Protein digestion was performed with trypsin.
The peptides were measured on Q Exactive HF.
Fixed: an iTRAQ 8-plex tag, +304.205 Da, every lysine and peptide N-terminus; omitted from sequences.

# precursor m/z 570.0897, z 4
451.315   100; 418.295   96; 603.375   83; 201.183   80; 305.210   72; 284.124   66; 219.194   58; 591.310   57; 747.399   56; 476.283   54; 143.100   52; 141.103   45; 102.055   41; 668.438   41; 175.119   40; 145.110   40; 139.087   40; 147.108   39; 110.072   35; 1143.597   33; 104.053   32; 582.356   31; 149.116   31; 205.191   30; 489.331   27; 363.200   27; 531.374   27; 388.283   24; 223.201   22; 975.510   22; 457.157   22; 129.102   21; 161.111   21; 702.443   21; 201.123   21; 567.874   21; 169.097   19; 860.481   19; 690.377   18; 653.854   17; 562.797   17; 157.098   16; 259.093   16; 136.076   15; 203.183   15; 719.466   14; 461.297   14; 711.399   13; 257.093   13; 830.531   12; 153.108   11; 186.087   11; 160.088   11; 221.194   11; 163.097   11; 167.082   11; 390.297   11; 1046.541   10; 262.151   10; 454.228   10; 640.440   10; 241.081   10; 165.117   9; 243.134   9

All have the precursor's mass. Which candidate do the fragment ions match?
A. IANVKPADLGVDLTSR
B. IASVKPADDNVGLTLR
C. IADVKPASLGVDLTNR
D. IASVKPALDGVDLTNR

A
Tally of matched b and y ions: 16 for A, 3 for B, 4 for C and 4 for D.

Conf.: almost certain
Interpreted peaks: 418.295 -> b1, 603.375 -> b3, 305.210 -> whole tag, 284.124 -> int PAD, 591.310 -> y5, 747.399 -> y7, 476.283 -> y4, 175.119 -> y1, 1143.597 -> y11, 489.331 -> b2, 363.200 -> y3, 975.510 -> y9, 702.443 -> b4, 567.874 -> b5 2+, 860.481 -> y8, 690.377 -> y6, 390.297 -> a1, 1046.541 -> y10, 262.151 -> y2, 454.228 -> int PADLG